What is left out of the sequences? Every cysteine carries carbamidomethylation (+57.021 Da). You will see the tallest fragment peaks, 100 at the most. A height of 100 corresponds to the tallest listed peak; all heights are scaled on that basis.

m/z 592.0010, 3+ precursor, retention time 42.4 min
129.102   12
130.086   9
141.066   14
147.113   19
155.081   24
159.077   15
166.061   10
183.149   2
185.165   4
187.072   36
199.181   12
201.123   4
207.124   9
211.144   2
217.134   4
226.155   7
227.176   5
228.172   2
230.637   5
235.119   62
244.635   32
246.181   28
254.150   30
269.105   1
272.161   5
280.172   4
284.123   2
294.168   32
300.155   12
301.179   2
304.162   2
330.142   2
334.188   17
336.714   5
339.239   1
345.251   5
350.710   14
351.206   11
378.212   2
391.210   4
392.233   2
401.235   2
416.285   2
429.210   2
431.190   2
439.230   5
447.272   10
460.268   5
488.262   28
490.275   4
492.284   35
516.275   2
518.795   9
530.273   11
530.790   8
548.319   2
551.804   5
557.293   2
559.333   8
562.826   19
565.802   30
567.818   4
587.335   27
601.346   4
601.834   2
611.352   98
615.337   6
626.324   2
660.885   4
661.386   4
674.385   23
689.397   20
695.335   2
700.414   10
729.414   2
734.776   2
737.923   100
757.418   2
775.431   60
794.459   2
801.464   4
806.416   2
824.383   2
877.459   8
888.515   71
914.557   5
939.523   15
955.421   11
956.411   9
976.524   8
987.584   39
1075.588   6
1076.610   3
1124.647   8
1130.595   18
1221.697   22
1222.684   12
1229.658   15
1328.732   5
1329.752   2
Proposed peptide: ADLPGVPHVITSGNAVVK
Match confidence: near certain
Precursor mass error: +1.5 ppm; Matched intensity: 69%; Backbone bonds with an ion: 14 of 17; Protein match: Oxidative stress defense protein (GPY51_07590, A0A6L9JLV2); Residues: 23-40; Measured neutral mass: 1772.981 Da; Peptide ends: one end was not made by the enzyme
Explained peaks:
147.113  y(1)
246.181  y(2)
345.251  y(3)
416.285  y(4)
674.385  y(7)
775.431  y(8)
888.515  y(9)
987.584  y(10)
1124.647  y(11)
562.826  y(11)^2
1221.697  y(12)
611.352  y(12)^2
660.885  y(13)^2
689.397  y(14)^2
737.923  y(15)^2
492.284  y(15)^3
794.459  y(16)^2
187.072  b(2)
300.155  b(3)
129.102  y(1)-18
130.086  y(1)-17
228.172  y(2)-18
757.418  y(8)-18
729.414  y(15)-17^2
159.077  a(2)
272.161  a(3)
155.081  int(PG)
183.149  int(LP-28)
207.124  int(PH-28)
211.144  int(LP)
235.119  int(PH)
254.150  int(PGV)
330.142  int(SGNA)
334.188  int(VPH)
351.206  int(PGVP)
391.210  int(GVPH)
401.235  int(VITS)
447.272  int(PHVI)
488.262  int(PGVPH)
548.319  int(PHVIT)
587.335  int(PGVPHV)
661.386  y(13)^2 iso1
1222.684  y(12) iso1

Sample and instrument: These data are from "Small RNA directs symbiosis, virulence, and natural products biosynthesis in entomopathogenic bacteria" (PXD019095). Source organism: Photorhabdus laumondii. Enzyme: trypsin. Spectra from Q Exactive.